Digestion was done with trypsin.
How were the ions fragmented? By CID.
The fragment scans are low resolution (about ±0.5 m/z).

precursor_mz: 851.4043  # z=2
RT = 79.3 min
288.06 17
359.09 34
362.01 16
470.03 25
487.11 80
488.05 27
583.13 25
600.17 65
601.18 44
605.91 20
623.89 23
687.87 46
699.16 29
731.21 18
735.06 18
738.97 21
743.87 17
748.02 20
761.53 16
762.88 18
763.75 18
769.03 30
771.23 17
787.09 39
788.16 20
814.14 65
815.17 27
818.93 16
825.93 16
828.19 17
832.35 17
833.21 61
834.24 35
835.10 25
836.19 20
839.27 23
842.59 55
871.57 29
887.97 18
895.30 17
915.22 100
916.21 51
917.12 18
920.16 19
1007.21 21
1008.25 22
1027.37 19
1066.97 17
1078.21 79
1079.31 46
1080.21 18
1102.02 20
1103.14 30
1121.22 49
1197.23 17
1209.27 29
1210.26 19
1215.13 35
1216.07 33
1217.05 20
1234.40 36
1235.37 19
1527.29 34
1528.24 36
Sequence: TMEMMYTDVIQALR
Posterior probability: 0.99
PTMs: none; Explained intensity: 59%; Bond coverage: 12 of 13; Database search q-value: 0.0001
Fragment assignments:
- y2, 288.06
- y3, 359.09
- b3, 362.01
- y4-NH3, 470.03
- y4, 487.11
- y4 isotope, 488.05
- y5-NH3, 583.13
- y5, 600.17
- b5-H2O, 605.91
- b5, 623.89
- y6, 699.16
- y12++, 735.06
- b6-H2O, 769.03
- b6, 787.09
- b6 isotope, 788.16
- y7, 814.14
- y7 isotope, 815.17
- p-H2O++, 842.59
- b7, 887.97
- y8, 915.22
- y8 isotope, 916.21
- y9, 1078.21
- y9 isotope, 1079.31
- b9, 1102.02
- b10-H2O, 1197.23
- y10, 1209.27
- y10 isotope, 1210.26
- b10, 1215.13
- b10 isotope, 1216.07
- b13, 1527.29
- b13 isotope, 1528.24